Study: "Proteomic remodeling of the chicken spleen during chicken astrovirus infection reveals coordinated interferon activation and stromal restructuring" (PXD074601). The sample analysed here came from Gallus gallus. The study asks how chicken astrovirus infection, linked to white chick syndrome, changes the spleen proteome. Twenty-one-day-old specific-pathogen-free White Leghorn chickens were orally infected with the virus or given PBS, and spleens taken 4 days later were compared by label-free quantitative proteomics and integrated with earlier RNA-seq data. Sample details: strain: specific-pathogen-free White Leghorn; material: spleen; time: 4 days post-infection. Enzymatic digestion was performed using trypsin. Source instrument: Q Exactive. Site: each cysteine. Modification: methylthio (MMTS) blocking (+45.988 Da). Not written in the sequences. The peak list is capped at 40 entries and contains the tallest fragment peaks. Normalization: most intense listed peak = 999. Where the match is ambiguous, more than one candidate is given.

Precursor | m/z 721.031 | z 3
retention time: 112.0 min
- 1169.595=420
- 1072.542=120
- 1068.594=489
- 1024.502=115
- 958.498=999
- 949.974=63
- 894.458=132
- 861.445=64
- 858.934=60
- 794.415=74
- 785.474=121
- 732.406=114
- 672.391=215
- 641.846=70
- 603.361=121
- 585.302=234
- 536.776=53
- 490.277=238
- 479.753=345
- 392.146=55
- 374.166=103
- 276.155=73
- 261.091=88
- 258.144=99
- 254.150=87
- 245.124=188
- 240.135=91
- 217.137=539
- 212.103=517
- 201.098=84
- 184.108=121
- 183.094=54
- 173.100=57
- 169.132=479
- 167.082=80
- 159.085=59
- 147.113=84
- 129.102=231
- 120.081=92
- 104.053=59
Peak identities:
- immonium M, 104.053
- immonium F, 120.081
- y1-H2O, 129.102
- y1, 147.113
- a2, 217.137
- y2-H2O, 258.144
- y2, 276.155
- int EFD, 392.146
- y6, 672.391
- y7, 785.474
- y14++, 794.415
- y15++, 858.934
- y16++, 894.458
- y17-H2O++, 949.974
- y18++, 1024.502
- y10, 1068.594
Peptide: IMEAEFDEKPADLPSLVEK (99%)
Elemental formula: C96H153N21O33S; Cleavages seen: 9 of 18; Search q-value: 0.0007; Neutral mass: 2160.071 Da